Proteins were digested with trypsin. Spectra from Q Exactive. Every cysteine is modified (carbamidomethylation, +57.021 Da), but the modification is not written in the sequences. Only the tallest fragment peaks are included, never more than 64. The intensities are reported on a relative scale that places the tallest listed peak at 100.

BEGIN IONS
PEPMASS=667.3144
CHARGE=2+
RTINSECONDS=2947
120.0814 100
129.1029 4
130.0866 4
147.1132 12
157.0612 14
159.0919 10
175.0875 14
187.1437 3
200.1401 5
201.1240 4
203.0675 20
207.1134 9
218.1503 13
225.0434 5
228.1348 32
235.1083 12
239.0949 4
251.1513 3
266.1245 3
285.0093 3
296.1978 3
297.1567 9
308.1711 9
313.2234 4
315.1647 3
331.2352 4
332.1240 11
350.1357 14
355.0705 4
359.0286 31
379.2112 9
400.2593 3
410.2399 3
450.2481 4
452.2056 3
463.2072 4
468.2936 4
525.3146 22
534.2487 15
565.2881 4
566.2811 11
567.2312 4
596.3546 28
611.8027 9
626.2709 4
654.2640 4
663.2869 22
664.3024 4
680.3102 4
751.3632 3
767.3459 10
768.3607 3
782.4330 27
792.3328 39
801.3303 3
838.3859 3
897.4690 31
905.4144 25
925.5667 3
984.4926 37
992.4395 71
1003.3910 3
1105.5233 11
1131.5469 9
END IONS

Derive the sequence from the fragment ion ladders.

The neutral mass calculated from the precursor m/z 667.3144 and charge 2+ is 1332.614 Da.

y series, C-terminal residue first, counted from water plus a proton (19.018):
y1 147.1132: +128.0954 = K
y2 218.1503: +71.0371 = A
y3 331.2352: +113.0849 = L/I
y4 468.2936: +137.0584 = H
y5 525.3146: +57.0210 = G
y6 596.3546: +71.0400 = A
y7 782.4330: +186.0784 = W
y8 897.4690: +115.0360 = D
y9 984.4926: +87.0236 = S
How far from the last y ion to MH+? 349.13 = a gap that may be W + Y (this step gives no order)

The b series is read from the N-terminus and starts from a proton (1.007):
b2 203.0675: +202.0602 = a gap that may be A + M, or D + S (this step gives no order)
b3 350.1357: +147.0682 = F
b(n) 1003.3910: +653.2553 = residues not identified by this step
Taking water and the last b ion from MH+ leaves 312.22 = maybe R + R

Combined: [202.0602]FSDWAGHLAK. These steps give only the mass of each gap. L is written for L/I.

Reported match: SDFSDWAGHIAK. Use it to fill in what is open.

Gap 202.0602 -> SD (202.059)
Peptide mass: 1332.610 Da (calculated).

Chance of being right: 99%
Identified fragments:
120.0814 → imm. F
129.1029 → y1-H2O
130.0866 → y1-NH3
147.1132 → y1
159.0919 → imm. W
200.1401 → y2-H2O
201.1240 → y2-NH3
203.0675 → b2
207.1134 → internal FS-CO
218.1503 → y2
235.1083 → internal FS
251.1513 → internal HI
266.1245 → internal AGH
308.1711 → internal GHI
313.2234 → y3-H2O
331.2352 → y3
332.1240 → b3-H2O
350.1357 → b3
379.2112 → internal AGHI
452.2056 → internal WAGH
468.2936 → y4
525.3146 → y5
566.2811 → y10++
596.3546 → y6
782.4330 → y7
897.4690 → y8
984.4926 → y9
1003.3910 → b9
Likely also present: GGLLSLEEACQR (2+, m/z 666.83): b3 228.1348, y3 463.2072, y4 534.2487, y5 663.2869, y6 792.3328, y7 905.4144